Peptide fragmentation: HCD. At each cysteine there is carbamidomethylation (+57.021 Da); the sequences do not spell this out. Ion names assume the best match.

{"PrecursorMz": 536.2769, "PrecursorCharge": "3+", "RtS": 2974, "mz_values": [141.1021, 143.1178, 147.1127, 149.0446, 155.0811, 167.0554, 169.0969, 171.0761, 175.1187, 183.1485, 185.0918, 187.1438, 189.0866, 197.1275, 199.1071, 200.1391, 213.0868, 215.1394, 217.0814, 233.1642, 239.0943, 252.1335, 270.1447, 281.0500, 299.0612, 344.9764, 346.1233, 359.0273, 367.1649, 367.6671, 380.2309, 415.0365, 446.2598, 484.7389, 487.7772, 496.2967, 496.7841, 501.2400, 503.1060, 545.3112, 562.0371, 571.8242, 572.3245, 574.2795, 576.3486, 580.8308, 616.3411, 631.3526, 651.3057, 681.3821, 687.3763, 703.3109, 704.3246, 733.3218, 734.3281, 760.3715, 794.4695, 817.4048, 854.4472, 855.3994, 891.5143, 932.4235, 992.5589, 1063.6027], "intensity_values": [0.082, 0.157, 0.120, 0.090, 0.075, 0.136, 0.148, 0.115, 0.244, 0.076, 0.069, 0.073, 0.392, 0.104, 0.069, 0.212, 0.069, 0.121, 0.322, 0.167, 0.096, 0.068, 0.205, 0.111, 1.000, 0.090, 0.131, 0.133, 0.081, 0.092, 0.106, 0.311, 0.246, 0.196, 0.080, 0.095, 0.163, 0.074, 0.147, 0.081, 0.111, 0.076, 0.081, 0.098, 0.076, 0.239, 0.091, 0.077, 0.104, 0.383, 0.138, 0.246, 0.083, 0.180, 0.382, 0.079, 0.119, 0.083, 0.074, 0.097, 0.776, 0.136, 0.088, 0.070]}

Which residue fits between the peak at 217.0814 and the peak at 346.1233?
Taking the difference yields 129.0419, in agreement with glutamate (E), residue mass 129.0426.

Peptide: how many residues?
Peptide length = 15 residues.

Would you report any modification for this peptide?
No, none to report.

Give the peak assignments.
175.1187 = y1 +R, 496.2967 = y4 +AIH, 681.3821 = y6 +GQ, 794.4695 = y7 +I, 891.5143 = y8 +P, 446.2598 = y8^2, 992.5589 = y9 +T, 496.7841 = y9^2, 1063.6027 = y10 +A, 580.8308 = y11^2 +P, 631.3526 = y12^2 +T, 217.0814 = b2 +SE, 346.1233 = b3 +E, 487.7772 = y9-18^2, 571.8242 = y11-18^2, 189.0866 = a2, 252.1335 = internal TPA-18, 270.1447 = internal TPA, 572.3245 = y11-18^2 iso1

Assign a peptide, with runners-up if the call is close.
SEETPATPIGQAIHR
Posterior probability: 0.99

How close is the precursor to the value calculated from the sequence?
Error in ppm: -1.4 (calculated m/z 536.2776).

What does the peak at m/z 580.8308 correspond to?
The peak at m/z 580.8308 is y11^2: the last 11 residues (PATPIGQAIHR), charge 2+.

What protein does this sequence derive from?
Cytoplasmic dynein 1 heavy chain 1 (DYNC1H1, Q14204), residues 3975 to 3989.